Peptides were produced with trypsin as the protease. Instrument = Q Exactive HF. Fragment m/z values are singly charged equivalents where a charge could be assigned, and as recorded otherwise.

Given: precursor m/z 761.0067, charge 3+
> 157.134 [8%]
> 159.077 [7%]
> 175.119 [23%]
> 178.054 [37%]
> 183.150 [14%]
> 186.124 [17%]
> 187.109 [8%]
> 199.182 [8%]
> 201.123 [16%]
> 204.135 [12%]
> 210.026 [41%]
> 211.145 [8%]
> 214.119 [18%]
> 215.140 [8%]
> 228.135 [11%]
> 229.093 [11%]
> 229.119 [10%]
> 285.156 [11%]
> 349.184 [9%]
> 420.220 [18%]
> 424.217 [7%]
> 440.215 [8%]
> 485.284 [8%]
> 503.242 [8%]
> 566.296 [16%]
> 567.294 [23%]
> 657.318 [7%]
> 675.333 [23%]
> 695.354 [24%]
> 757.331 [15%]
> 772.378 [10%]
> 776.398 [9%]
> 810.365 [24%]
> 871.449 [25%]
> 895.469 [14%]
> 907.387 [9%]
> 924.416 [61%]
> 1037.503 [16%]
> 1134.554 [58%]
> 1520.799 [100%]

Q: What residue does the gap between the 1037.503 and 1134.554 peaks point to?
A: gap=97.051; residue=proline (P); residue mass=97.053

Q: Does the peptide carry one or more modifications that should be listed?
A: Negative.

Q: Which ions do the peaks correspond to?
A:
175.119 y_1+
349.184 y_3+
420.220 y_4+
567.294 y_5+
695.354 y_6+
924.416 y_8+
1037.503 y_9+
1134.554 y_10+
229.093 b_2+
907.387 y_8-NH3+
757.331 b_7-NH3+
285.156 int(QGV)
440.215 int(DPLN)

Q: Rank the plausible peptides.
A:
1. NNFNQGVEEDPLNDQFASSR 99%